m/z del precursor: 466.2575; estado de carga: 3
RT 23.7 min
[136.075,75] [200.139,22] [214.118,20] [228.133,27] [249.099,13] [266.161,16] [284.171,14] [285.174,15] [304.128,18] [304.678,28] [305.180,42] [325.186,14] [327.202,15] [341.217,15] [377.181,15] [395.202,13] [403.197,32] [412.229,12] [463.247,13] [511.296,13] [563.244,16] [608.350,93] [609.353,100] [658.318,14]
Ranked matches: {"EGYVNLLPVQHK": "90%"}
Modified residues: none
Error: -0.3 ppm
Matched intensity: 64%
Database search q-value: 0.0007
Precursor neutral mass: 1395.751 Da
Assigned peaks:
ion	m/z
y5	608.350
imm(Y)	136.075
y5++	304.678
internal NL	228.133
internal NL-CO	200.139
internal VN	214.118
y2-H2O	266.161
b5	563.244
internal YVN	377.181
internal NLL	341.217
internal VNL	327.202
y2	284.171
internal PVQ	325.186
b6-H2O	658.318
y4	511.296
y3-NH3	395.202
y3	412.229

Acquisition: The biological material was derived from Escherichia coli. The protease used was trypsin. Tandem mass spectra were obtained on Orbitrap Astral.